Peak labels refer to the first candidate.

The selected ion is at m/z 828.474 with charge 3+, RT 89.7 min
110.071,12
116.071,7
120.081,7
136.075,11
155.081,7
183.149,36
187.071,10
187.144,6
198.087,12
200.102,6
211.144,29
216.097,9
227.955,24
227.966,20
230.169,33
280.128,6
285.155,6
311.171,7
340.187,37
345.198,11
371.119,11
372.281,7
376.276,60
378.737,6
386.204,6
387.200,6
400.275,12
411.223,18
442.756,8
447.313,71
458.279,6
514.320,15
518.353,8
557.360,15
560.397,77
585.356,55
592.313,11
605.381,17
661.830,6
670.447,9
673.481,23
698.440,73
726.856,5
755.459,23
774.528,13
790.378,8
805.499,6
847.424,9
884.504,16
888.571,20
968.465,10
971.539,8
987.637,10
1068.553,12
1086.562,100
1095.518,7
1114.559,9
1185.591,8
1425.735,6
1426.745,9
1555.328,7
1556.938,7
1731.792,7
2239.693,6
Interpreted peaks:
| m/z | ion |
|---|---|
| 376.276 | y1 |
| 447.313 | y2 |
| 560.397 | y3 |
| 673.481 | y4 |
| 774.528 | y5 |
| 888.571 | y6 |
| 987.637 | y7 |
| 400.275 | b2 |
| 514.320 | b3 |
| 585.356 | b4 |
| 698.440 | b5 |
| 755.459 | b6 |
| 884.504 | b7 |
| 971.539 | b8 |
| 1086.562 | b9 |
| 1425.735 | b12 |
| 1068.553 | b9-H2O |
| 372.281 | a2 |
| 557.360 | a4 |
| 670.447 | a5 |
| 183.149 | int PL-CO |
| 187.071 | int GE |
| 198.087 | int NT-H2O |
| 211.144 | int PL |
| 216.097 | int NT |
| 285.155 | int VNA |
| 340.187 | int PLE |
| 386.204 | int AVNT |
| 411.223 | int PLEA |
| 230.169 | cleaved tag |
| 1426.745 | b12 iso1 |
Assignment: [TMT6plex]-AVNAIGESDPLEAVNTIIAK[TMT6plex]
Certainty: confident, 99%
Calculated mass: 2482.4048 Da
Explained intensity: 74%
Backbone bonds with an ion: 16 of 19
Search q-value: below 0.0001
Protein match: Bent, isoform F (bt, D1YSG0)
Residues: 5739-5758

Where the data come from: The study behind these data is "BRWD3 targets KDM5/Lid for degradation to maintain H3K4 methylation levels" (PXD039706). Species sampled: Drosophila melanogaster. Sample details: material: embryos; time: 18-24 h after egg laying; extract: anti-HA immunoprecipitation; mixed conditions: BRWD3-HA IP and Oregon-R control IP, 3 replicates each. Cleavage enzyme: trypsin. The mass spectrometer used was Orbitrap Fusion, with HCD as the fragmentation method.